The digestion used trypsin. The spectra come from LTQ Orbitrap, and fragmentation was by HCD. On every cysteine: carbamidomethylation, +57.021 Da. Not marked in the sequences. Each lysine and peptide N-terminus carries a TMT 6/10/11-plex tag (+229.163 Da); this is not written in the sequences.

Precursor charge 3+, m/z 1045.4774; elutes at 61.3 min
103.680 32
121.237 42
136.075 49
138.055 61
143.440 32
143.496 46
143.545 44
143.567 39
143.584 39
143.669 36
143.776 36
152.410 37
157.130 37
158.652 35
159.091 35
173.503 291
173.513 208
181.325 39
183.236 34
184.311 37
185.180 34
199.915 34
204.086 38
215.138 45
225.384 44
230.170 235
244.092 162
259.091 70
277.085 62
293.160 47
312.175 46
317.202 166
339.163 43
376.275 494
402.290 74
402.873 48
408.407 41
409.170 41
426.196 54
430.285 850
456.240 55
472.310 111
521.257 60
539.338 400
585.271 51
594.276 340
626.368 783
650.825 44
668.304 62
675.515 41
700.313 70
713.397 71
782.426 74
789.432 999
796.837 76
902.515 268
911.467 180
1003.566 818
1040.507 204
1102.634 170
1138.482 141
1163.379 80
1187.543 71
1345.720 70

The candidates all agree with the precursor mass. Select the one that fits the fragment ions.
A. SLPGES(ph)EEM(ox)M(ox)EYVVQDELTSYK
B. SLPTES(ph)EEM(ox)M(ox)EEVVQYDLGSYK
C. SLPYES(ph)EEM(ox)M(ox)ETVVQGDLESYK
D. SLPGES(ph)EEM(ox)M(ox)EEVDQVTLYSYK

Choice D, SLPGES(ph)EEM(ox)M(ox)EEVDQVTLYSYK. The number of matched b and y ions is 7 for A, 5 for B, 5 for C and 12 for D.

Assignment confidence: 0.99
Assignments: Y immonium = 136.075 | int. TL = 215.138 | cleaved tag = 230.170 | int. DQ = 244.092 | int. EE = 259.091 | int. EM(ox) = 277.085 | b1 = 317.202 | y1 = 376.275 | a2 = 402.290 | b2 = 430.285 | y2 = 539.338 | y3 = 626.368 | b5 = 713.397 | b6-H3PO4 = 782.426 | y4 = 789.432 | y5 = 902.515 | b7-H3PO4 = 911.467 | y6 = 1003.566 | b8-H3PO4 = 1040.507 | y7 = 1102.634 | b8 = 1138.482 | b9-H3PO4 = 1187.543 | y9 = 1345.720